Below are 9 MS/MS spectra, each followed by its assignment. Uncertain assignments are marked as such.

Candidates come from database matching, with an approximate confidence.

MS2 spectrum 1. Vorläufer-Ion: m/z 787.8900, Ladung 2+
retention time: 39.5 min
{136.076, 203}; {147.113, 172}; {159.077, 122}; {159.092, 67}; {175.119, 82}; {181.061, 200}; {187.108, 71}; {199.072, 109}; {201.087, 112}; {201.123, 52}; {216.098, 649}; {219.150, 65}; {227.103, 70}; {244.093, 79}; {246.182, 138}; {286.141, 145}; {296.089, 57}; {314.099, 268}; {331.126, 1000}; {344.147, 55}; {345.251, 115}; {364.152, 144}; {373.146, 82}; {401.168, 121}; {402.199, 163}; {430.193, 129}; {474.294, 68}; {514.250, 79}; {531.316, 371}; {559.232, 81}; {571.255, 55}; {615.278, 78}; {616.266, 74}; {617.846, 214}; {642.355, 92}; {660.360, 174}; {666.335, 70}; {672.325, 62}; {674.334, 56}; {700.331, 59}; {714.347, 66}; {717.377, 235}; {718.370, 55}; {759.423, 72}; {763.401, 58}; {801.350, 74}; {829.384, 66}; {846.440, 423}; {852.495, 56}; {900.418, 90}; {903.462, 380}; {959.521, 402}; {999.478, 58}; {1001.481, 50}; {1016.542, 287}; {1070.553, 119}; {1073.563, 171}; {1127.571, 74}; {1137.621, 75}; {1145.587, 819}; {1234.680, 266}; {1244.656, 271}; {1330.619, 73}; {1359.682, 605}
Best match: SQDVE[+57.0215]LWEGEVVK (confidence 40%); else SQDVELWE[+57.0215]GEVVK (confidence 30%)
Matched peaks, assuming the first:
147.113,y1
246.182,y2
345.251,y3
474.294,y4
531.316,y5
660.360,y6
846.440,y7
959.521,y8
1145.587,y9
1244.656,y10
1359.682,y11
216.098,b2
331.126,b3
430.193,b4
616.266,b5
1127.571,y9-H2O
199.072,b2-NH3
314.099,b3-NH3
402.199,a4
244.093,int(QD)
286.141,int(VE[+57.0215])
401.168,int(DVE[+57.0215])
514.250,int(DVE[+57.0215]L)
615.278,int(E[+57.0215]LWE)
159.092,W immonium

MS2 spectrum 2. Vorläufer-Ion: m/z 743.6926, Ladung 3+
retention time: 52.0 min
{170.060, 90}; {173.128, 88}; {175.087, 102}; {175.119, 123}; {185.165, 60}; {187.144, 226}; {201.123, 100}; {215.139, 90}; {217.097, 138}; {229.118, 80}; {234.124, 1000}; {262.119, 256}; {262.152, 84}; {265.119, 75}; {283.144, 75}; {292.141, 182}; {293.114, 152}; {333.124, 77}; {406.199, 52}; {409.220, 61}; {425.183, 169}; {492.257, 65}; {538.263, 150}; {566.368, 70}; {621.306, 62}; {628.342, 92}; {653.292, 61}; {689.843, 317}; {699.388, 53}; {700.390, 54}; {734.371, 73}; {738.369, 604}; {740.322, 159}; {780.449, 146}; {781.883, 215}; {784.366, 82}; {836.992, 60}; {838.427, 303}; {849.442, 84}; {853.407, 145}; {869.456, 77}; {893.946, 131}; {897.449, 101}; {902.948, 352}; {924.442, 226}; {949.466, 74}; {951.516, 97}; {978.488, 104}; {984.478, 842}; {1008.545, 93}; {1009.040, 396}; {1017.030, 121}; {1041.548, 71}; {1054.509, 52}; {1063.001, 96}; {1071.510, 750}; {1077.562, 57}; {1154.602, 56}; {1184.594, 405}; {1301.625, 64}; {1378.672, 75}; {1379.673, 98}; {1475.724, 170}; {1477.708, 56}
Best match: NFYELSPH[+57.0215]IFALSDEAYR (confidence 75%)
Matched peaks:
175.119,y1
409.220,y3
538.263,y4
653.292,y5
740.322,y6
853.407,y7
924.442,y8
1071.510,y9
1184.594,y10
1378.672,y11
689.843,y11++
1475.724,y12
738.369,y12++
781.883,y13++
838.427,y14++
902.948,y15++
984.478,y16++
262.119,b2
425.183,b3
893.946,y15-H2O++
234.124,a2
173.128,int(LS-CO)
201.123,int(LS)
265.119,int(YE-CO)
292.141,int(PH[+57.0215])
293.114,int(YE)
406.199,int(YEL)
492.257,int(LSPH[+57.0215])
1379.673,y11 isotope

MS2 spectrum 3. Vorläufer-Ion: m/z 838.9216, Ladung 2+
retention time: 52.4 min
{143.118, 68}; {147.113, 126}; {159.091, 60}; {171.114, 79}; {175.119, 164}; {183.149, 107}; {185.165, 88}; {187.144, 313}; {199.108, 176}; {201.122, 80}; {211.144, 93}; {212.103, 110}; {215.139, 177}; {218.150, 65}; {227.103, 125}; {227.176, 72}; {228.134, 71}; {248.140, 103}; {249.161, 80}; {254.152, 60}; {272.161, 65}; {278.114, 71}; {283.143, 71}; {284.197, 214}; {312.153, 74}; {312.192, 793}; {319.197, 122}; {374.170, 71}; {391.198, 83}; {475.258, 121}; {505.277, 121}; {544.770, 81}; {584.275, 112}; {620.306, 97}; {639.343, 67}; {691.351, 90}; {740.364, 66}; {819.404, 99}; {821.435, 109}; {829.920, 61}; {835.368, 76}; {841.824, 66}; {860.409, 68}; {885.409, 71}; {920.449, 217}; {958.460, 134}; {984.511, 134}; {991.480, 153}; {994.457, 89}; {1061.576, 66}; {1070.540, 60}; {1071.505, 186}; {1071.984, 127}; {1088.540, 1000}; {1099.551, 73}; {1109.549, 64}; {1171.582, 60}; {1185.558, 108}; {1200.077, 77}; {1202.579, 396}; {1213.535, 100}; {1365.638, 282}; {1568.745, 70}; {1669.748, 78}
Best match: [+27.9949]-AVIYNPATQADWTAK (confidence 85%)
Elemental formula: C76H113N19O24; Calculated monoisotopic mass: 1675.8206 Da; Cleavages seen: 13 of 14; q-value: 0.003
Matched peaks:
147.113,y1
218.150,y2
319.197,y3
505.277,y4
620.306,y5
691.351,y6
819.404,y7
920.449,y8
991.480,y9
1088.540,y10
544.770,y10++
1202.579,y11
1365.638,y12
199.108,b2
312.192,b3
475.258,b4
201.122,y2-NH3
1070.540,y10-H2O
1071.505,y10-NH3
1185.558,y11-NH3
740.364,b7-NH3
171.114,a2
284.197,a3
829.920,p-H2O++
212.103,int(NP)
278.114,int(YN)
283.143,int(NPA)
391.198,int(IYN)
159.091,W immonium

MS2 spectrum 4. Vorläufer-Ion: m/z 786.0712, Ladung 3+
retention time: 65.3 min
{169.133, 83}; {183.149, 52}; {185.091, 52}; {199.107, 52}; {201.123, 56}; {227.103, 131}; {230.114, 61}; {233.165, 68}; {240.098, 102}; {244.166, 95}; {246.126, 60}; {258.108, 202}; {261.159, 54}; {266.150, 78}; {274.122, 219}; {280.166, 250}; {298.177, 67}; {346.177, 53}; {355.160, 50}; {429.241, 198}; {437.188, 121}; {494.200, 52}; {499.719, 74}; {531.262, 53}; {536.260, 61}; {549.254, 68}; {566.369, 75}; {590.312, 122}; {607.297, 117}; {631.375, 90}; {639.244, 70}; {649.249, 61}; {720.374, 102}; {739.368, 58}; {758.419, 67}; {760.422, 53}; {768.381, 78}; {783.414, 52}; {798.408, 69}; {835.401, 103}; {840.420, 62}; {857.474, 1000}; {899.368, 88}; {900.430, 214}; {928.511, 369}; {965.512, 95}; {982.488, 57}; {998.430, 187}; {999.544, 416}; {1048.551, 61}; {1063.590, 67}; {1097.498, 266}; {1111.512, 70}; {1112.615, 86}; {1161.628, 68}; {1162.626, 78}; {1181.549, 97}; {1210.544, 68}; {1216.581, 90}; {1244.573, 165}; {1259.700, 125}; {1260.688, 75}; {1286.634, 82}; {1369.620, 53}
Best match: [+43.0058]-TSEFMPYVVFIAAPELETLR (confidence 45%)
Matched peaks:
631.375,y5
760.422,y6
857.474,y7
429.241,y7++
928.511,y8
999.544,y9
1259.700,y11
639.244,b5
899.368,b7
998.430,b8
1097.498,b9
1244.573,b10
199.107,int(PE-CO)
227.103,int(PE)
233.165,int(FI-CO)
261.159,int(FI)

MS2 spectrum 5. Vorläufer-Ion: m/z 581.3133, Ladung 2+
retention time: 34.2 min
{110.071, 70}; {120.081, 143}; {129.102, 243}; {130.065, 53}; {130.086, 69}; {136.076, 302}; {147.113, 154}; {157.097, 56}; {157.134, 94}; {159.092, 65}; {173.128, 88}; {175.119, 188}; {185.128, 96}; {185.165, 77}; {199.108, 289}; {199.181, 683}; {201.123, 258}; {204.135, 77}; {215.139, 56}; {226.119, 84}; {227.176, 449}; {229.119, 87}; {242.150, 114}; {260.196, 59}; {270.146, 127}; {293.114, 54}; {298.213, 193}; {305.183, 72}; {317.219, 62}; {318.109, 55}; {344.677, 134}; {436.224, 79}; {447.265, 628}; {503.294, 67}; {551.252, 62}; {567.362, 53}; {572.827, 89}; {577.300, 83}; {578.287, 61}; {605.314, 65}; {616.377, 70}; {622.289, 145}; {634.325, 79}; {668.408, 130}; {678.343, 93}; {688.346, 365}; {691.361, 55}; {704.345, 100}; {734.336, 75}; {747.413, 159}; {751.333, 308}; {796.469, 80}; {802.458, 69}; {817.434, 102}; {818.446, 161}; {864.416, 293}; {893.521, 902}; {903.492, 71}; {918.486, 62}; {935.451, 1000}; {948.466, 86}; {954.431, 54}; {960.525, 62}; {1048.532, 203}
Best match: ILALEADM[+57.0215]TK (confidence 55%)
Matched peaks:
147.113,y1
436.224,y3
551.252,y4
622.289,y5
751.333,y6
864.416,y7
935.451,y8
1048.532,y9
227.176,b2
298.213,b3
129.102,y1-H2O
130.086,y1-NH3
199.181,a2

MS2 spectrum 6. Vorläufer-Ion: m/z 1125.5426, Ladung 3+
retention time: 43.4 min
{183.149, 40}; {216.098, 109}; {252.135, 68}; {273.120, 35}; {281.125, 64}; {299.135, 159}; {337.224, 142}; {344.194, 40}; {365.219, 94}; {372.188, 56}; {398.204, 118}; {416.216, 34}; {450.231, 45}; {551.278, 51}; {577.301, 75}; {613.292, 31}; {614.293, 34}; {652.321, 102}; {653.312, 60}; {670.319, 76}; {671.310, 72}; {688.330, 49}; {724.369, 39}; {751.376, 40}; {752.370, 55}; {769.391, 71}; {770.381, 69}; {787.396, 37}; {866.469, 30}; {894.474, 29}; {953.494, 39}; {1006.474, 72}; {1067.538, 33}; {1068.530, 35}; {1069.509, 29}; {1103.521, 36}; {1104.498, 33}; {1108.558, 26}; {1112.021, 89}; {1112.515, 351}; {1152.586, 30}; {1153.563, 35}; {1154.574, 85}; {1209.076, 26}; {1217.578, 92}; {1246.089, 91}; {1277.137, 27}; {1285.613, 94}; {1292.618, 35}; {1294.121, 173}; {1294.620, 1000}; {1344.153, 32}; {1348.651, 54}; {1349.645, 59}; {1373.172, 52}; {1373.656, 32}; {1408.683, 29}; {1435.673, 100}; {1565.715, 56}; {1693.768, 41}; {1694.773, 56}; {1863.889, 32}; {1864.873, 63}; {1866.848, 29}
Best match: not identified

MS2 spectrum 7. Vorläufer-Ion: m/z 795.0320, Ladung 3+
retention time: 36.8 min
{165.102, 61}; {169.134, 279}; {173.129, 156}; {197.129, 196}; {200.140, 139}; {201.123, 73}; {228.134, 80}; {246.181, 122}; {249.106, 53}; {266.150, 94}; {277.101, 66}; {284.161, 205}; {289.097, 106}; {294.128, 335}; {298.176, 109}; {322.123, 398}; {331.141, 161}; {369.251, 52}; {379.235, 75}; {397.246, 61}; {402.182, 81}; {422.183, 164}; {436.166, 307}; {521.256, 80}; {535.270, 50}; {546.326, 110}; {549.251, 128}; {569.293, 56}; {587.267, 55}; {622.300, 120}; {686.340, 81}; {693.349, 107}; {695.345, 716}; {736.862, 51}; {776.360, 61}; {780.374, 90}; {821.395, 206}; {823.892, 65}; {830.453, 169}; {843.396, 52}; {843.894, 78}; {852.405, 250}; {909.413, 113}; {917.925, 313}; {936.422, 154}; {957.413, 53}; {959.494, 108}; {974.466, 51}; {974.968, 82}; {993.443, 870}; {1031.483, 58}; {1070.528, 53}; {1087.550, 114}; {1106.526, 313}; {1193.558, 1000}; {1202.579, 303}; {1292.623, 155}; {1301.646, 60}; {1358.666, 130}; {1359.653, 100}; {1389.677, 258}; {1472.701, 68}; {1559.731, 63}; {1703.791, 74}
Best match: FC[+71.0371]NIMGSSNGVDQEHFSNVVK (confidence 75%)
Matched peaks:
246.181,y2
173.129,y3++
546.326,y5
830.453,y7
959.494,y8
1087.550,y9
1202.579,y10
1301.646,y11
1358.666,y12
1472.701,y13
736.862,y13++
1559.731,y14
780.374,y14++
823.892,y15++
1703.791,y16
852.405,y16++
917.925,y17++
974.466,y18++
1031.483,y19++
322.123,b2
436.166,b3
549.251,b4
1070.528,y9-NH3
535.270,y9-H2O++
843.396,y16-H2O++
843.894,y16-NH3++
909.413,y17-NH3++
294.128,a2
521.256,a4
402.182,int(C[+71.0371]NI)
974.968,y18++ isotope

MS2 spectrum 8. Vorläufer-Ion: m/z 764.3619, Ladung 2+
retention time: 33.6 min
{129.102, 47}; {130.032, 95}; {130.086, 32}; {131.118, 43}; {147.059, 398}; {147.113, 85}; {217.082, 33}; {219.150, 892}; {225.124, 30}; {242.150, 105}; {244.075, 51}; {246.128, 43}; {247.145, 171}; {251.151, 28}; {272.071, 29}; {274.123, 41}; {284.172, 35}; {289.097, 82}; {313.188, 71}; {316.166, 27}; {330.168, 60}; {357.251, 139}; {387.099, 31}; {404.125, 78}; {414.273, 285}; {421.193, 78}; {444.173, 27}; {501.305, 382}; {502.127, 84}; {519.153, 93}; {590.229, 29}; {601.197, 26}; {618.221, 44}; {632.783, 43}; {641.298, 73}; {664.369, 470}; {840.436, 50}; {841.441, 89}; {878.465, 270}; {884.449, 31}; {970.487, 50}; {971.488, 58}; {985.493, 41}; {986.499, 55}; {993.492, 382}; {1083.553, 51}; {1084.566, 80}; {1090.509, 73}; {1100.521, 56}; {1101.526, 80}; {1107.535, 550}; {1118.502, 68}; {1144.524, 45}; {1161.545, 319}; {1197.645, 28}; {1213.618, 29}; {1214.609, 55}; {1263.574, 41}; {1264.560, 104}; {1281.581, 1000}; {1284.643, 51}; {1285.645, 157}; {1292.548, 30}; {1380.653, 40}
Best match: FVC[+71.0371]NDDVYSGPLK (confidence 90%)
Elemental formula: C68H102N16O22S; Calculated monoisotopic mass: 1526.7075 Da; Cleavages seen: 10 of 12; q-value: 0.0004
Matched peaks:
147.113,y1
357.251,y3
414.273,y4
501.305,y5
664.369,y6
878.465,y8
993.492,y9
1107.535,y10
1281.581,y11
641.298,y11++
1380.653,y12
247.145,b2
421.193,b3
129.102,y1-H2O
130.086,y1-NH3
1090.509,y10-NH3
1263.574,y11-H2O
1264.560,y11-NH3
632.783,y11-NH3++
219.150,a2
246.128,int(VC[+71.0371]-CO)
274.123,int(VC[+71.0371])
289.097,int(C[+71.0371]N)
404.125,int(C[+71.0371]ND)
444.173,int(NDDV)
519.153,int(C[+71.0371]NDD)

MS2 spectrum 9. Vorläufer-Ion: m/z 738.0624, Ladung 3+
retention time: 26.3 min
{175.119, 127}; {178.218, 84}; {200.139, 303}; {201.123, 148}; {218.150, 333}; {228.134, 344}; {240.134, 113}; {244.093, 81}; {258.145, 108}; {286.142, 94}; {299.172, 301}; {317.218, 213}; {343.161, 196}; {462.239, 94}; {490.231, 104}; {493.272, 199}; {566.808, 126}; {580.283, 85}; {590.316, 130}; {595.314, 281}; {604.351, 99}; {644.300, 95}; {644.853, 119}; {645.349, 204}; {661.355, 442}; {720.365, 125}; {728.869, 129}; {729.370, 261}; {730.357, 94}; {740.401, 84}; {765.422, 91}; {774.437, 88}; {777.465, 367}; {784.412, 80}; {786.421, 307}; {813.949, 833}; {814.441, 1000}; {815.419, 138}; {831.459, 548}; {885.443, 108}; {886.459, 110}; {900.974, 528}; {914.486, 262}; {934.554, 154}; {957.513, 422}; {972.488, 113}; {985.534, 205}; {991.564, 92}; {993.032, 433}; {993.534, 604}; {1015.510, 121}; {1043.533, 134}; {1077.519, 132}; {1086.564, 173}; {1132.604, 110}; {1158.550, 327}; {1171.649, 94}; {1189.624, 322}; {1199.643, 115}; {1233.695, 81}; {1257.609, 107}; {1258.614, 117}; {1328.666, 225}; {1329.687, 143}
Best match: NLALC[+71.0371]PANHAPLREQGAIPR (confidence 40%)
Matched peaks:
175.119,y1
604.351,y11++
765.422,y14++
813.949,y15++
900.974,y16++
957.513,y17++
993.032,y18++
228.134,b2
299.172,b3
786.421,b14++
200.139,a2
993.534,y18++ isotope

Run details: Source species: Homo sapiens. Sample details: strain: HEK-293T; material: cells; genotype: Flag empty vector; treatment: anti-Flag immunoprecipitation; time: 48 h after transfection; extract: Flag M2-agarose pull-down, SDS-PAGE. Peptides were produced with trypsin as the protease. The fragmentation method was HCD, and the measurements were made on Orbitrap Fusion Lumos.